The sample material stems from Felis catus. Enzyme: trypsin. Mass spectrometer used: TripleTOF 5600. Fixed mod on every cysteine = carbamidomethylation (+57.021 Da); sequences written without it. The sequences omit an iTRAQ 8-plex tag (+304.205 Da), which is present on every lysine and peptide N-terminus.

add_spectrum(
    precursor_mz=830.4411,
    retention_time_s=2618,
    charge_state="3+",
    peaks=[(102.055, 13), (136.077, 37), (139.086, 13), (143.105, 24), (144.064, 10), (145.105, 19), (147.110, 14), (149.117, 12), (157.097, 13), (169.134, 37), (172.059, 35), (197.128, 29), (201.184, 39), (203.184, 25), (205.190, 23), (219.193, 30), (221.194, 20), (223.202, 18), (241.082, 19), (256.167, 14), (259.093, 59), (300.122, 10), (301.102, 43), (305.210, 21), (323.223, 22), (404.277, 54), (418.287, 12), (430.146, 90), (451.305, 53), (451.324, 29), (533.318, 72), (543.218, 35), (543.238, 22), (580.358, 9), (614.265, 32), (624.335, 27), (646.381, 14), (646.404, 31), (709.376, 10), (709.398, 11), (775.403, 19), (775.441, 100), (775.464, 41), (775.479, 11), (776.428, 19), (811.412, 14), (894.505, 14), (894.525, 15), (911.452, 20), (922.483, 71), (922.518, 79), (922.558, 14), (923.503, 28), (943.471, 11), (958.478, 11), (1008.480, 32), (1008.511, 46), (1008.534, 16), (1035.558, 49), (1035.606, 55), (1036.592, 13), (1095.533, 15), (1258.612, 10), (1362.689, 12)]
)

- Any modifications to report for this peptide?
  No, none.

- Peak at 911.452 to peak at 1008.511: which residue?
  For a gap of 97.059, the match is proline (P), with residue mass 97.053.

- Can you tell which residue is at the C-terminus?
  Lysine, written K.

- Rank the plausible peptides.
  VEIEFLPVYSPSDEEK
How sure: 99%
Other possibilities: -

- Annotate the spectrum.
  451.324	y1
580.358	y2
709.398	y3
911.452	y5
1008.511	y6
1095.533	y7
1258.612	y8
922.483	y13 2+
404.277	b1
533.318	b2
646.404	b3
775.441	b4
922.518	b5
1035.606	b6
775.403	y11-H2O 2+
894.525	a5
102.055	E immonium
136.077	Y immonium
305.210	intact tag